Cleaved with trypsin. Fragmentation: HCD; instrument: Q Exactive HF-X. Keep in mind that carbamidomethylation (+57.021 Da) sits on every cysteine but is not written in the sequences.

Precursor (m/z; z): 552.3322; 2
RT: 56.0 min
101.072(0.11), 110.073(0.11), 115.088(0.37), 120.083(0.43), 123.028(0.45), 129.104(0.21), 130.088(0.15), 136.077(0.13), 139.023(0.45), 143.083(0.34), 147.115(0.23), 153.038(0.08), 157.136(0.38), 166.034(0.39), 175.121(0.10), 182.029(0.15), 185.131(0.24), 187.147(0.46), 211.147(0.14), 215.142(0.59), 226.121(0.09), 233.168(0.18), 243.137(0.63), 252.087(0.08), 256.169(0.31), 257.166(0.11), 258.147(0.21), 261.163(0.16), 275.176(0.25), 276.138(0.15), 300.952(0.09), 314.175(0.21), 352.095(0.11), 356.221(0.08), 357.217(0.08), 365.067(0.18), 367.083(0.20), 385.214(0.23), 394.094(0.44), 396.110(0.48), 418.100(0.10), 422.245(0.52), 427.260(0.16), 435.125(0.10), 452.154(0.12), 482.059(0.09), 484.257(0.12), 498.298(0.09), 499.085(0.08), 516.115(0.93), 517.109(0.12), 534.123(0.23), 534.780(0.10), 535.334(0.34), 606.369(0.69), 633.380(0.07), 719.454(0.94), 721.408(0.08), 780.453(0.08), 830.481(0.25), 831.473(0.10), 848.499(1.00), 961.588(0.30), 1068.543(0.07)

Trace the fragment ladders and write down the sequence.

The neutral mass of the precursor (m/z 552.3322, 2+) is 1102.650 Da.

With water plus a proton (19.018) as the starting point, the y ladder from the C-terminus reads:
y1 147.115: +128.097 = K
y2 275.176: +128.061 = Q
y3 422.245: +147.069 = F
y4 535.334: +113.089 = L/I
y5 606.369: +71.035 = A
y6 719.454: +113.085 = L/I
y7 848.499: +129.045 = E
y8 961.588: +113.089 = L/I
Mass difference, last y ion to MH+: 142.07 = maybe A + A

b series from the N-terminal end, starting value H+ (1.007):
b2 143.083: +142.076 = maybe A + A
b3 256.169: +113.086 = L/I
b4 385.214: +129.045 = E
b5 498.298: +113.084 = L/I

Putting the steps together: (142.076 Da)LELALFQK. This is not a full sequence. L = Leu or Ile.

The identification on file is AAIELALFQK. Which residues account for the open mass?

- AA: calculated 142.074, observed 142.076
Calculated mass 1102.639 Da; observed 1102.650 Da.

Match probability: 0.99
Interpreted peaks: 101.072: Q immonium, 115.088: a2, 120.083: F immonium, 129.104: y1-18, 130.088: y1-17, 143.083: b2, 147.115: y1, 157.136: internal AI-28, 185.131: internal AI, 215.142: internal IE-28, 233.168: internal LF-28, 243.137: internal IE, 256.169: b3, 257.166: y2-18, 258.147: y2-17, 261.163: internal LF, 275.176: y2, 276.138: internal FQ, 314.175: internal AIE, 356.221: internal IEL, 357.217: a4, 385.214: b4, 422.245: y3, 427.260: internal AIEL, 498.298: b5, 535.334: y4, 606.369: y5, 719.454: y6, 830.481: y7-18, 831.473: y7-17, 848.499: y7, 961.588: y8